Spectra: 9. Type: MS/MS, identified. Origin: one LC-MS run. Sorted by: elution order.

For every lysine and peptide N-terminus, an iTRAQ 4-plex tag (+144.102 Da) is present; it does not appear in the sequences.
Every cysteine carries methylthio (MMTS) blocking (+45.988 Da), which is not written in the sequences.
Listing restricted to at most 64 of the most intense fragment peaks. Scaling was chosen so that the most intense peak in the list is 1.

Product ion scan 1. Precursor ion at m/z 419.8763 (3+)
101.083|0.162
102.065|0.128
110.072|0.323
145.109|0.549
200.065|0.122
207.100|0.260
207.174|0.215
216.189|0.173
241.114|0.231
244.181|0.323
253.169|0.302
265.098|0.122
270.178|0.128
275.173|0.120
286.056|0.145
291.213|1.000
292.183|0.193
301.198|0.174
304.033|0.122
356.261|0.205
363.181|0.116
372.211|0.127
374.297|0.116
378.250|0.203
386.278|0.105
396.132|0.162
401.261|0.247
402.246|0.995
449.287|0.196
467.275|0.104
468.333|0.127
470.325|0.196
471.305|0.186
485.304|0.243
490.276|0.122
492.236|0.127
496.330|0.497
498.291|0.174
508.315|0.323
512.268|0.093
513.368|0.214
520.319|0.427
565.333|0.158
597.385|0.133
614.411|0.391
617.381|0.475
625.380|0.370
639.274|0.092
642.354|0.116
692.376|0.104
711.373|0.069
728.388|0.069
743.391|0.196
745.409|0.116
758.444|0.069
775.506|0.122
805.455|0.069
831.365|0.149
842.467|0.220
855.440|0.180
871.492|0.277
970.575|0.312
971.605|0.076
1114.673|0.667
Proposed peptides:
1) AM[+15.9949]EM[+15.9949]VAASK | 0.90
Elemental formula: C46[13C]6H92N12[15N]2O17S2 | Error: -22.0 ppm | Species: Acidithiobacillus ferrooxidans | Order not shown by the fragments: A1-M2, E3-V5
What each peak is:
101.083|0.162 <?>
102.065|0.128 <?>
110.072|0.323 <?>
145.109|0.549 <whole tag>
200.065|0.122 <?>
207.100|0.260 <?>
207.174|0.215 <?>
216.189|0.173 <?>
241.114|0.231 <?>
244.181|0.323 <?>
253.169|0.302 <?>
265.098|0.122 <?>
270.178|0.128 <?>
275.173|0.120 <?>
286.056|0.145 <?>
291.213|1.000 <y1>
292.183|0.193 <?>
301.198|0.174 <y5-H2O^2+>
304.033|0.122 <?>
356.261|0.205 <?>
363.181|0.116 <b2>
372.211|0.127 <?>
374.297|0.116 <?>
378.250|0.203 <y2>
386.278|0.105 <?>
396.132|0.162 <?>
401.261|0.247 <?>
402.246|0.995 <?>
449.287|0.196 <y3>
467.275|0.104 <?>
468.333|0.127 <?>
470.325|0.196 <?>
471.305|0.186 <?>
485.304|0.243 <?>
490.276|0.122 <?>
492.236|0.127 <?>
496.330|0.497 <?>
498.291|0.174 <?>
508.315|0.323 <?>
512.268|0.093 <?>
513.368|0.214 <?>
520.319|0.427 <y4>
565.333|0.158 <?>
597.385|0.133 <?>
614.411|0.391 <?>
617.381|0.475 <?>
625.380|0.370 <?>
639.274|0.092 <?>
642.354|0.116 <?>
692.376|0.104 <?>
711.373|0.069 <?>
728.388|0.069 <?>
743.391|0.196 <?>
745.409|0.116 <?>
758.444|0.069 <?>
775.506|0.122 <?>
805.455|0.069 <?>
831.365|0.149 <?>
842.467|0.220 <?>
855.440|0.180 <?>
871.492|0.277 <?>
970.575|0.312 <?>
971.605|0.076 <?>
1114.673|0.667 <?>

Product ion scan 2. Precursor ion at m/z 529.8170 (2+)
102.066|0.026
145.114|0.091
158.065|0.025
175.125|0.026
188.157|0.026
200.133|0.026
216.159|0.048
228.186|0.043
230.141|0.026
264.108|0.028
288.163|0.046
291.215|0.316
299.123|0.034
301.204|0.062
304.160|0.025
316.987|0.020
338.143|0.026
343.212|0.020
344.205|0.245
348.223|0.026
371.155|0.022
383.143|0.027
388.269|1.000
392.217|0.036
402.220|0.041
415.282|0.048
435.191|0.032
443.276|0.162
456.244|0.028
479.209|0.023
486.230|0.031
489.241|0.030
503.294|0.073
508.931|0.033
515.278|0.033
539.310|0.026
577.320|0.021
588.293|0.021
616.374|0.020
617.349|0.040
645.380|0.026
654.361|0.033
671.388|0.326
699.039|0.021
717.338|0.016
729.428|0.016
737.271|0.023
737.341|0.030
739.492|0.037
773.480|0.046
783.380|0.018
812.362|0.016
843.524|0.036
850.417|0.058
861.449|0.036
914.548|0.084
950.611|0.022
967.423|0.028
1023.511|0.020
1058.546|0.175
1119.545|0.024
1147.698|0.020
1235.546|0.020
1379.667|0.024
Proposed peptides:
1) AQVIDPK | 0.98
Elemental formula: C42[13C]6H83N11[15N]2O13 | Error: -17.1 ppm | Species: Acidithiobacillus ferrooxidans | Order not shown by the fragments: A1-Q2
What each peak is:
102.066|0.026 <?>
145.114|0.091 <?>
158.065|0.025 <?>
175.125|0.026 <?>
188.157|0.026 <?>
200.133|0.026 <?>
216.159|0.048 <?>
228.186|0.043 <?>
230.141|0.026 <?>
264.108|0.028 <?>
288.163|0.046 <?>
291.215|0.316 <y1>
299.123|0.034 <?>
301.204|0.062 <?>
304.160|0.025 <?>
316.987|0.020 <?>
338.143|0.026 <?>
343.212|0.020 <?>
344.205|0.245 <b2>
348.223|0.026 <?>
371.155|0.022 <?>
383.143|0.027 <?>
388.269|1.000 <y2>
392.217|0.036 <?>
402.220|0.041 <?>
415.282|0.048 <a3>
435.191|0.032 <?>
443.276|0.162 <b3>
456.244|0.028 <QVID internal>
479.209|0.023 <?>
486.230|0.031 <?>
489.241|0.030 <?>
503.294|0.073 <y3>
508.931|0.033 <?>
515.278|0.033 <?>
539.310|0.026 <?>
577.320|0.021 <?>
588.293|0.021 <?>
616.374|0.020 <y4>
617.349|0.040 <?>
645.380|0.026 <?>
654.361|0.033 <b5-NH3>
671.388|0.326 <b5>
699.039|0.021 <?>
717.338|0.016 <?>
729.428|0.016 <?>
737.271|0.023 <?>
737.341|0.030 <?>
739.492|0.037 <?>
773.480|0.046 <?>
783.380|0.018 <?>
812.362|0.016 <?>
843.524|0.036 <?>
850.417|0.058 <?>
861.449|0.036 <?>
914.548|0.084 <?>
950.611|0.022 <?>
967.423|0.028 <?>
1023.511|0.020 <?>
1058.546|0.175 <?>
1119.545|0.024 <?>
1147.698|0.020 <?>
1235.546|0.020 <?>
1379.667|0.024 <?>

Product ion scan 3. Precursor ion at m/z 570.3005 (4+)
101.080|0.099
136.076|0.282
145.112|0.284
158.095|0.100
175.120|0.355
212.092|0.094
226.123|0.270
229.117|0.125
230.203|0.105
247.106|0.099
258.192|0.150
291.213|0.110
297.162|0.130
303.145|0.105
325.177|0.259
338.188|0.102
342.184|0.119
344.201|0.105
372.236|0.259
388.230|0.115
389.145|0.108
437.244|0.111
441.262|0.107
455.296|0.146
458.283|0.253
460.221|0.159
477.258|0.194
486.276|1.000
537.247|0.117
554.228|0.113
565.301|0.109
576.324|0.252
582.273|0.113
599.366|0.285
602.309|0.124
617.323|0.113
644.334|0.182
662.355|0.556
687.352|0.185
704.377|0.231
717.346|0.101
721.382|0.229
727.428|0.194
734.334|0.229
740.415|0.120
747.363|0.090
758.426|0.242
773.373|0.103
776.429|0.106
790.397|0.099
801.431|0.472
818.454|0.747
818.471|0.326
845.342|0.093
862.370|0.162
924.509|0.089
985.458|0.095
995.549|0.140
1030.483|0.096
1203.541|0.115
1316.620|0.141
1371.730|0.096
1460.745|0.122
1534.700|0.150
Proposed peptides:
1) LNNLQYNANRDPQVYRR | 0.99
Elemental formula: C95[13C]3H156N33[15N]O29 | Error: -5.2 ppm | Order not shown by the fragments: Y6-A8, N9-D11, P12-R16
What each peak is:
101.080|0.099 <?>
136.076|0.282 <imm Y>
145.112|0.284 <whole tag>
158.095|0.100 <y1-NH3>
175.120|0.355 <y1>
212.092|0.094 <?>
226.123|0.270 <?>
229.117|0.125 <?>
230.203|0.105 <a1>
247.106|0.099 <?>
258.192|0.150 <b1>
291.213|0.110 <?>
297.162|0.130 <?>
303.145|0.105 <?>
325.177|0.259 <?>
338.188|0.102 <?>
342.184|0.119 <?>
344.201|0.105 <?>
372.236|0.259 <b2>
388.230|0.115 <?>
389.145|0.108 <?>
437.244|0.111 <?>
441.262|0.107 <?>
455.296|0.146 <?>
458.283|0.253 <a3>
460.221|0.159 <?>
477.258|0.194 <y3-NH3>
486.276|1.000 <b3>
537.247|0.117 <?>
554.228|0.113 <?>
565.301|0.109 <?>
576.324|0.252 <y4-NH3>
582.273|0.113 <?>
599.366|0.285 <b4>
602.309|0.124 <y9^2+>
617.323|0.113 <?>
644.334|0.182 <?>
662.355|0.556 <?>
687.352|0.185 <?>
704.377|0.231 <y5-NH3>
717.346|0.101 <?>
721.382|0.229 <?>
727.428|0.194 <b5>
734.334|0.229 <?>
740.415|0.120 <?>
747.363|0.090 <?>
758.426|0.242 <?>
773.373|0.103 <?>
776.429|0.106 <?>
790.397|0.099 <?>
801.431|0.472 <y6-NH3>
818.454|0.747 <?>
818.471|0.326 <y6>
845.342|0.093 <?>
862.370|0.162 <?>
924.509|0.089 <?>
985.458|0.095 <?>
995.549|0.140 <?>
1030.483|0.096 <?>
1203.541|0.115 <?>
1316.620|0.141 <?>
1371.730|0.096 <?>
1460.745|0.122 <b11>
1534.700|0.150 <?>

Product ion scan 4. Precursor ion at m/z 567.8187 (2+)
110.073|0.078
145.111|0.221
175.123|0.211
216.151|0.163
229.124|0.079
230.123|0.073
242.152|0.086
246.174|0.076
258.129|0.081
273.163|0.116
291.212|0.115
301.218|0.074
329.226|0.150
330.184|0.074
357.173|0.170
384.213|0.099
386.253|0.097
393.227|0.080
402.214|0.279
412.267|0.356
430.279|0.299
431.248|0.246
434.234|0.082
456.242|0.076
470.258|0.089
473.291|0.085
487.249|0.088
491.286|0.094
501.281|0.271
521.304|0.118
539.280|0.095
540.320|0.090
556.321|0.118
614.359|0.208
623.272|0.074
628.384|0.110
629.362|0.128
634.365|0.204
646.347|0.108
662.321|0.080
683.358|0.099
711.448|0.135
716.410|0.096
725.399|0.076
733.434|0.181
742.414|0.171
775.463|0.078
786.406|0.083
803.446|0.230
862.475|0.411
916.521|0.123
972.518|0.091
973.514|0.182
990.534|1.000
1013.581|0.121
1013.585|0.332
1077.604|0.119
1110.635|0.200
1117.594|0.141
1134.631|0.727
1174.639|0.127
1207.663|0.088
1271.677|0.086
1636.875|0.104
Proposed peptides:
1) QEVIQFAR | 0.99
Elemental formula: C48[13C]3H83N14[15N]O14 | Error: -7.6 ppm | Species: Acidithiobacillus ferrooxidans | Order not shown by the fragments: F6-R8
What each peak is:
110.073|0.078 <?>
145.111|0.221 <?>
175.123|0.211 <?>
216.151|0.163 <?>
229.124|0.079 <?>
230.123|0.073 <?>
242.152|0.086 <?>
246.174|0.076 <?>
258.129|0.081 <?>
273.163|0.116 <b1>
291.212|0.115 <?>
301.218|0.074 <?>
329.226|0.150 <?>
330.184|0.074 <?>
357.173|0.170 <?>
384.213|0.099 <?>
386.253|0.097 <?>
393.227|0.080 <y3>
402.214|0.279 <b2>
412.267|0.356 <?>
430.279|0.299 <?>
431.248|0.246 <?>
434.234|0.082 <?>
456.242|0.076 <?>
470.258|0.089 <EVIQ internal>
473.291|0.085 <a3>
487.249|0.088 <?>
491.286|0.094 <?>
501.281|0.271 <b3>
521.304|0.118 <?>
539.280|0.095 <?>
540.320|0.090 <?>
556.321|0.118 <?>
614.359|0.208 <b4>
623.272|0.074 <?>
628.384|0.110 <?>
629.362|0.128 <?>
634.365|0.204 <y5>
646.347|0.108 <?>
662.321|0.080 <?>
683.358|0.099 <?>
711.448|0.135 <?>
716.410|0.096 <y6-NH3>
725.399|0.076 <b5-NH3>
733.434|0.181 <y6>
742.414|0.171 <b5>
775.463|0.078 <?>
786.406|0.083 <?>
803.446|0.230 <?>
862.475|0.411 <y7>
916.521|0.123 <?>
972.518|0.091 <?>
973.514|0.182 <?>
990.534|1.000 <?>
1013.581|0.121 <?>
1013.585|0.332 <?>
1077.604|0.119 <?>
1110.635|0.200 <?>
1117.594|0.141 <?>
1134.631|0.727 <p>
1174.639|0.127 <?>
1207.663|0.088 <?>
1271.677|0.086 <?>
1636.875|0.104 <?>

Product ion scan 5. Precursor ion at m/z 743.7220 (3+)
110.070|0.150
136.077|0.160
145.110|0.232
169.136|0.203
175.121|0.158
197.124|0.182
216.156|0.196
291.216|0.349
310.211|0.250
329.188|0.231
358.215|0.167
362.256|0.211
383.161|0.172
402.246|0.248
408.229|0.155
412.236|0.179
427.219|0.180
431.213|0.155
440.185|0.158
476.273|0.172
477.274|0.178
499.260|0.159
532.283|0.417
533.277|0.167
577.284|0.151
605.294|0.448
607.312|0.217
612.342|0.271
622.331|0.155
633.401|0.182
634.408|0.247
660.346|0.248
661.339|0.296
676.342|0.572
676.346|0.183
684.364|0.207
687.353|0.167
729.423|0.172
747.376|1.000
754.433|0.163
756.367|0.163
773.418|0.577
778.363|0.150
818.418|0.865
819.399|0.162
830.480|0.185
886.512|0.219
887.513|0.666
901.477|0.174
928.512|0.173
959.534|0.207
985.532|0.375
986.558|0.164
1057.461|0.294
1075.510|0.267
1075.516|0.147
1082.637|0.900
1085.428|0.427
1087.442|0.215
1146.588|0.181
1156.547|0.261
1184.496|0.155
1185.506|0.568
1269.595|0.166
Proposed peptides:
1) AIM[+15.9949]EAAAAADAPVILQASAGAR isolated at M+1 | 0.90
Elemental formula: C92[13C]3H162N27[15N]O31S | Order not shown by the fragments: A1-M3, E4-A5, A8-D10, P12-V13, A17-A21
What each peak is:
110.070|0.150 <?>
136.077|0.160 <?>
145.110|0.232 <whole tag>
169.136|0.203 <?>
175.121|0.158 <y1>
197.124|0.182 <?>
216.156|0.196 <?>
291.216|0.349 <?>
310.211|0.250 <PVI internal>
329.188|0.231 <?>
358.215|0.167 <?>
362.256|0.211 <?>
383.161|0.172 <?>
402.246|0.248 <?>
408.229|0.155 <?>
412.236|0.179 <?>
427.219|0.180 <?>
431.213|0.155 <?>
440.185|0.158 <?>
476.273|0.172 <b3>
477.274|0.178 <?>
499.260|0.159 <?>
532.283|0.417 <y6>
533.277|0.167 <?>
577.284|0.151 <?>
605.294|0.448 <?>
607.312|0.217 <?>
612.342|0.271 <?>
622.331|0.155 <?>
633.401|0.182 <?>
634.408|0.247 <?>
660.346|0.248 <y7>
661.339|0.296 <?>
676.342|0.572 <?>
676.346|0.183 <b5>
684.364|0.207 <?>
687.353|0.167 <?>
729.423|0.172 <?>
747.376|1.000 <b6>
754.433|0.163 <?>
756.367|0.163 <?>
773.418|0.577 <y8>
778.363|0.150 <?>
818.418|0.865 <b7>
819.399|0.162 <?>
830.480|0.185 <?>
886.512|0.219 <y9>
887.513|0.666 <y9 isotope>
901.477|0.174 <?>
928.512|0.173 <?>
959.534|0.207 <?>
985.532|0.375 <?>
986.558|0.164 <?>
1057.461|0.294 <?>
1075.510|0.267 <?>
1075.516|0.147 <b10>
1082.637|0.900 <y11>
1085.428|0.427 <?>
1087.442|0.215 <?>
1146.588|0.181 <?>
1156.547|0.261 <?>
1184.496|0.155 <?>
1185.506|0.568 <?>
1269.595|0.166 <?>

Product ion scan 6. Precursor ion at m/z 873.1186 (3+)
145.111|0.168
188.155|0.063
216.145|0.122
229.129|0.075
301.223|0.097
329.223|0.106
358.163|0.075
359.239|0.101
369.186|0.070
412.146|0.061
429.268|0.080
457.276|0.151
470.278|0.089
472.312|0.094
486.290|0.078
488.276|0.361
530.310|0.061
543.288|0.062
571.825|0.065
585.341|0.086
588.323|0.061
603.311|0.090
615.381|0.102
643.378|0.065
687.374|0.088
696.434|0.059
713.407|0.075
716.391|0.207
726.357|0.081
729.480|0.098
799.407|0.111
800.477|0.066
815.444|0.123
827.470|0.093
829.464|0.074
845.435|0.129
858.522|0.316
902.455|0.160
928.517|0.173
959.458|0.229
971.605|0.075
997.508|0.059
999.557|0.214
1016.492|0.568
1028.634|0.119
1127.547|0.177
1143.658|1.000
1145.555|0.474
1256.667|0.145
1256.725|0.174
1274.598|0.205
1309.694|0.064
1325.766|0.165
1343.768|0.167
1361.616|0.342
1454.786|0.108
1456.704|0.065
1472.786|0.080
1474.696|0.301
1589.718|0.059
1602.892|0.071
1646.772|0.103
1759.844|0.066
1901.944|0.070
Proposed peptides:
1) AIQKELGDLSEEGGGELDELAR | 0.99
Elemental formula: C105[13C]6H185N29[15N]2O41 | Error: -5.6 ppm | Species: Acidithiobacillus ferrooxidans | Order not shown by the fragments: I2-K4, L20-R22
What each peak is:
145.111|0.168 <?>
188.155|0.063 <a1>
216.145|0.122 <b1>
229.129|0.075 <y2-NH3>
301.223|0.097 <?>
329.223|0.106 <?>
358.163|0.075 <?>
359.239|0.101 <y3>
369.186|0.070 <?>
412.146|0.061 <?>
429.268|0.080 <?>
457.276|0.151 <?>
470.278|0.089 <y4-H2O>
472.312|0.094 <?>
486.290|0.078 <?>
488.276|0.361 <y4>
530.310|0.061 <?>
543.288|0.062 <?>
571.825|0.065 <?>
585.341|0.086 <?>
588.323|0.061 <?>
603.311|0.090 <y5>
615.381|0.102 <?>
643.378|0.065 <?>
687.374|0.088 <?>
696.434|0.059 <?>
713.407|0.075 <?>
716.391|0.207 <y6>
726.357|0.081 <?>
729.480|0.098 <b4>
799.407|0.111 <?>
800.477|0.066 <?>
815.444|0.123 <?>
827.470|0.093 <?>
829.464|0.074 <?>
845.435|0.129 <y7>
858.522|0.316 <b5>
902.455|0.160 <y8>
928.517|0.173 <?>
959.458|0.229 <?>
971.605|0.075 <b6>
997.508|0.059 <?>
999.557|0.214 <?>
1016.492|0.568 <y10>
1028.634|0.119 <b7>
1127.547|0.177 <y11-H2O>
1143.658|1.000 <b8>
1145.555|0.474 <y11>
1256.667|0.145 <?>
1256.725|0.174 <b9>
1274.598|0.205 <y12>
1309.694|0.064 <?>
1325.766|0.165 <b10-H2O>
1343.768|0.167 <b10>
1361.616|0.342 <y13>
1454.786|0.108 <b11-H2O>
1456.704|0.065 <y14-H2O>
1472.786|0.080 <?>
1474.696|0.301 <y14>
1589.718|0.059 <y15>
1602.892|0.071 <?>
1646.772|0.103 <y16>
1759.844|0.066 <y17>
1901.944|0.070 <b16>

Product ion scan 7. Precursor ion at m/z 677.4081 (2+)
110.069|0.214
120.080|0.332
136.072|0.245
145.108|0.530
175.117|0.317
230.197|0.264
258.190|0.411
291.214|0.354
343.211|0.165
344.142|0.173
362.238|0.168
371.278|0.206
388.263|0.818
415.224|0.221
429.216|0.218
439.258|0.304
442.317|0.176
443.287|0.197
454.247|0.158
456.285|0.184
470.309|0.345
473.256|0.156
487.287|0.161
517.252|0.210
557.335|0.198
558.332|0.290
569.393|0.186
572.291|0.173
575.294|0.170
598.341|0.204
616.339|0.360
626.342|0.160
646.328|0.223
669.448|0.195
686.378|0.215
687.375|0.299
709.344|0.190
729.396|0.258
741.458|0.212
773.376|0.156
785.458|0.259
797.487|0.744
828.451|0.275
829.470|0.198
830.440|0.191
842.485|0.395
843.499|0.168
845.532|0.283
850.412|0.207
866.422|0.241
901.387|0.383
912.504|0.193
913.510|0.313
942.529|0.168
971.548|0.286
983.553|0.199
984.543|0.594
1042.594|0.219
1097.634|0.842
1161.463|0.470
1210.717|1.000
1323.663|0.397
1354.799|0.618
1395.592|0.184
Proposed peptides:
1) LLADEVLPALR | 0.99
Elemental formula: C59[13C]3H108N15[15N]O17 | Error: -9.8 ppm | Species: Acidithiobacillus ferrooxidans | Order not shown by the fragments: P8-L10
What each peak is:
110.069|0.214 <?>
120.080|0.332 <?>
136.072|0.245 <?>
145.108|0.530 <whole tag>
175.117|0.317 <y1>
230.197|0.264 <a1>
258.190|0.411 <b1>
291.214|0.354 <?>
343.211|0.165 <?>
344.142|0.173 <?>
362.238|0.168 <?>
371.278|0.206 <b2>
388.263|0.818 <?>
415.224|0.221 <?>
429.216|0.218 <?>
439.258|0.304 <y4-NH3>
442.317|0.176 <b3>
443.287|0.197 <?>
454.247|0.158 <?>
456.285|0.184 <y4>
470.309|0.345 <?>
473.256|0.156 <?>
487.287|0.161 <?>
517.252|0.210 <?>
557.335|0.198 <b4>
558.332|0.290 <?>
569.393|0.186 <?>
572.291|0.173 <?>
575.294|0.170 <?>
598.341|0.204 <?>
616.339|0.360 <?>
626.342|0.160 <?>
646.328|0.223 <?>
669.448|0.195 <?>
686.378|0.215 <b5>
687.375|0.299 <?>
709.344|0.190 <?>
729.396|0.258 <?>
741.458|0.212 <?>
773.376|0.156 <?>
785.458|0.259 <b6>
797.487|0.744 <y7>
828.451|0.275 <?>
829.470|0.198 <?>
830.440|0.191 <?>
842.485|0.395 <?>
843.499|0.168 <?>
845.532|0.283 <?>
850.412|0.207 <?>
866.422|0.241 <?>
901.387|0.383 <?>
912.504|0.193 <y8>
913.510|0.313 <?>
942.529|0.168 <?>
971.548|0.286 <?>
983.553|0.199 <y9>
984.543|0.594 <?>
1042.594|0.219 <?>
1097.634|0.842 <?>
1161.463|0.470 <?>
1210.717|1.000 <?>
1323.663|0.397 <?>
1354.799|0.618 <?>
1395.592|0.184 <?>

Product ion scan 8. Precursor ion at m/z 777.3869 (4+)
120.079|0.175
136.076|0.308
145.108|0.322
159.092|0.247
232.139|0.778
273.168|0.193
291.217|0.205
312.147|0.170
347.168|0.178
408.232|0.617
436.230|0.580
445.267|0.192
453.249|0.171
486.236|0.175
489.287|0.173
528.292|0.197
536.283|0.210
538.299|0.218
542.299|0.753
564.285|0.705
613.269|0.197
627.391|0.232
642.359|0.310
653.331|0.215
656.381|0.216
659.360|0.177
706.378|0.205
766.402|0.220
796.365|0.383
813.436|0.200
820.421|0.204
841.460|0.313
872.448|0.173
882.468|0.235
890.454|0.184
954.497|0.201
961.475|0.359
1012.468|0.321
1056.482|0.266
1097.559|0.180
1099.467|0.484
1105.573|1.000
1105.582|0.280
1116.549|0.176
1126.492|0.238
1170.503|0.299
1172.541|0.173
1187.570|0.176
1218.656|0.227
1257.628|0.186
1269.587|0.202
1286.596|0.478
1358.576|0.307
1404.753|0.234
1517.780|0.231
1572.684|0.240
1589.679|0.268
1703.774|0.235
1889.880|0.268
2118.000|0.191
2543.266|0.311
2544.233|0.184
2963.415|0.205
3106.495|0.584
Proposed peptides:
1) AGYQPGKDIWLGMDVASSEFYRDGR | 0.90
Elemental formula: C133[13C]6H208N36[15N]2O41S | Error: -1.2 ppm | Species: Acidithiobacillus ferrooxidans | Order not shown by the fragments: A1-G2, P5-D8, G12-D14, V15-R22, G24-R25
What each peak is:
120.079|0.175 <imm F>
136.076|0.308 <imm Y>
145.108|0.322 <whole tag>
159.092|0.247 <imm W>
232.139|0.778 <y2>
273.168|0.193 <b2>
291.217|0.205 <?>
312.147|0.170 <?>
347.168|0.178 <y3>
408.232|0.617 <a3>
436.230|0.580 <b3>
445.267|0.192 <?>
453.249|0.171 <?>
486.236|0.175 <y4-NH3>
489.287|0.173 <?>
528.292|0.197 <?>
536.283|0.210 <?>
538.299|0.218 <?>
542.299|0.753 <PGKD internal>
564.285|0.705 <b4>
613.269|0.197 <?>
627.391|0.232 <?>
642.359|0.310 <?>
653.331|0.215 <?>
656.381|0.216 <?>
659.360|0.177 <?>
706.378|0.205 <?>
766.402|0.220 <?>
796.365|0.383 <y6-NH3>
813.436|0.200 <?>
820.421|0.204 <?>
841.460|0.313 <PGKDIW internal>
872.448|0.173 <?>
882.468|0.235 <?>
890.454|0.184 <?>
954.497|0.201 <?>
961.475|0.359 <?>
1012.468|0.321 <y8-NH3>
1056.482|0.266 <?>
1097.559|0.180 <?>
1099.467|0.484 <y9-NH3>
1105.573|1.000 <?>
1105.582|0.280 <b8>
1116.549|0.176 <?>
1126.492|0.238 <?>
1170.503|0.299 <y10-NH3>
1172.541|0.173 <?>
1187.570|0.176 <?>
1218.656|0.227 <b9>
1257.628|0.186 <?>
1269.587|0.202 <y11-NH3>
1286.596|0.478 <y11>
1358.576|0.307 <?>
1404.753|0.234 <b10>
1517.780|0.231 <?>
1572.684|0.240 <y14-NH3>
1589.679|0.268 <y14>
1703.774|0.235 <?>
1889.880|0.268 <?>
2118.000|0.191 <?>
2543.266|0.311 <y21>
2544.233|0.184 <?>
2963.415|0.205 <?>
3106.495|0.584 <p>

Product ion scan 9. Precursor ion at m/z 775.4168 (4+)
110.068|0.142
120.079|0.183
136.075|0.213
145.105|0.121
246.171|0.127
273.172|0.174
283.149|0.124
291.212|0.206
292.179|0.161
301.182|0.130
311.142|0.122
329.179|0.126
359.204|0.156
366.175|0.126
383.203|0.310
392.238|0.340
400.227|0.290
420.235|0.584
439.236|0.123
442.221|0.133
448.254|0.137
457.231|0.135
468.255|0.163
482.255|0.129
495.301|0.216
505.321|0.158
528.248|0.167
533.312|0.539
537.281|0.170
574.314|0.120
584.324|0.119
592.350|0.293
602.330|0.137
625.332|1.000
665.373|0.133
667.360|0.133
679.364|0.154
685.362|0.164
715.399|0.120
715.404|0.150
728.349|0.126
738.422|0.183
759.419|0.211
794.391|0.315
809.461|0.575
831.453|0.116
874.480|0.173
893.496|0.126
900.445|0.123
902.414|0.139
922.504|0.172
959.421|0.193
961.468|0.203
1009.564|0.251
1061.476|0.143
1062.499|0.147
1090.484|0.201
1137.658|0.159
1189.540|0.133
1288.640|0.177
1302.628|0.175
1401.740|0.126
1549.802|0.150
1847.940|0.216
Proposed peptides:
1) AGFLPEYLELRDAQTLQSLALPQPGAR | 0.90
Elemental formula: C137[13C]3H224N37[15N]O41 | Error: -9.7 ppm | Species: Acidithiobacillus ferrooxidans | Order not shown by the fragments: A1-G2, P5-E6, Y7-L16, S18-L19, P22-Q23, P24-R27
What each peak is:
110.068|0.142 <?>
120.079|0.183 <imm F>
136.075|0.213 <imm Y>
145.105|0.121 <?>
246.171|0.127 <?>
273.172|0.174 <b2>
283.149|0.124 <?>
291.212|0.206 <?>
292.179|0.161 <?>
301.182|0.130 <?>
311.142|0.122 <?>
329.179|0.126 <LQS internal>
359.204|0.156 <?>
366.175|0.126 <?>
383.203|0.310 <y4-NH3>
392.238|0.340 <a3>
400.227|0.290 <y4>
420.235|0.584 <b3>
439.236|0.123 <?>
442.221|0.133 <?>
448.254|0.137 <?>
457.231|0.135 <?>
468.255|0.163 <?>
482.255|0.129 <?>
495.301|0.216 <?>
505.321|0.158 <a4>
528.248|0.167 <?>
533.312|0.539 <b4>
537.281|0.170 <?>
574.314|0.120 <?>
584.324|0.119 <?>
592.350|0.293 <?>
602.330|0.137 <?>
625.332|1.000 <y6>
665.373|0.133 <?>
667.360|0.133 <?>
679.364|0.154 <?>
685.362|0.164 <?>
715.399|0.120 <?>
715.404|0.150 <?>
728.349|0.126 <?>
738.422|0.183 <y7>
759.419|0.211 <b6>
794.391|0.315 <?>
809.461|0.575 <y8>
831.453|0.116 <?>
874.480|0.173 <?>
893.496|0.126 <?>
900.445|0.123 <?>
902.414|0.139 <?>
922.504|0.172 <?>
959.421|0.193 <?>
961.468|0.203 <?>
1009.564|0.251 <y10>
1061.476|0.143 <?>
1062.499|0.147 <?>
1090.484|0.201 <?>
1137.658|0.159 <y11>
1189.540|0.133 <?>
1288.640|0.177 <?>
1302.628|0.175 <?>
1401.740|0.126 <?>
1549.802|0.150 <?>
1847.940|0.216 <?>

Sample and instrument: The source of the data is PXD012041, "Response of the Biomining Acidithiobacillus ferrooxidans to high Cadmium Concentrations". Sample source (organism): Acidithiobacillus ferrooxidans ATCC 53993. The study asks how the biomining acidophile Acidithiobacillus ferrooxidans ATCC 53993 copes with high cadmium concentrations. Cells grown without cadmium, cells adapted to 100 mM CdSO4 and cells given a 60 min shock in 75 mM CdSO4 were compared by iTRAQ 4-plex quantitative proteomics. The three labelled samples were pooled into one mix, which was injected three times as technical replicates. Digestion protease: trypsin. Mass spectrometer used: TripleTOF 5600.